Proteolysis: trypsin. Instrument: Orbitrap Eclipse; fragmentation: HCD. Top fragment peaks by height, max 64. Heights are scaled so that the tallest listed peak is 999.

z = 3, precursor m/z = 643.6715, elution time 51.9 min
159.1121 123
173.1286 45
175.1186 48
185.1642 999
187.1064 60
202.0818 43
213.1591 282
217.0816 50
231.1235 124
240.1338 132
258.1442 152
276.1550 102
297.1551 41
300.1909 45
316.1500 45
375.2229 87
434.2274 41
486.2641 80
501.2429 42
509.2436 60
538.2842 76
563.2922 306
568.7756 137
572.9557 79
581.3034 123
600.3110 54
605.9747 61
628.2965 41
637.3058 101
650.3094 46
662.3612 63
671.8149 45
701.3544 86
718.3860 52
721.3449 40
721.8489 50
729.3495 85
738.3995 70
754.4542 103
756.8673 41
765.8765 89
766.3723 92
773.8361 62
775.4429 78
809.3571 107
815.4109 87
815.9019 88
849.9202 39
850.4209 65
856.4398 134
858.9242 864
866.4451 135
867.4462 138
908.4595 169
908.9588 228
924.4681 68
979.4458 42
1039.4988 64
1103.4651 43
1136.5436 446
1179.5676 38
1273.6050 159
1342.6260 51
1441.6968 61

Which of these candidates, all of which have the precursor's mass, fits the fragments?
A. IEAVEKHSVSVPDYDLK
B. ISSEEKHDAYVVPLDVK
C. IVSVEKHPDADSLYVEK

C, i.e. IVSVEKHPDADSLYVEK. In terms of matched b and y ions, the counts are 3 for A, 1 for B and 17 for C.

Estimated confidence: high
Fragment annotation:
  185.1642 a_2
  858.9242 y_15++
  1136.5436 y_10
  213.1591 b_2
  908.9588 y_16++ iso1
  908.4595 y_16++
  1273.6050 y_11
  258.1442 y_2-H2O
  568.7756 y_10++
  159.1121 int. VS-CO
  276.1550 y_2
  637.3058 y_11++
  766.3723 y_13++ iso1
  765.8765 y_13++
  815.4109 y_14++
  375.2229 y_3
  701.3544 y_12++
  572.9557 y_15+++
  775.4429 b_7-H2O
  538.2842 y_4
  738.3995 y_6
  924.4681 y_8
  850.4209 y_15-H2O++ iso1
  1039.4988 y_9
  605.9747 y_16+++
  187.1064 int. VS
  300.1909 b_3
  316.1500 int. SVE
  628.2965 y_11-H2O++
  756.8673 y_13-H2O++
  849.9202 y_15-H2O++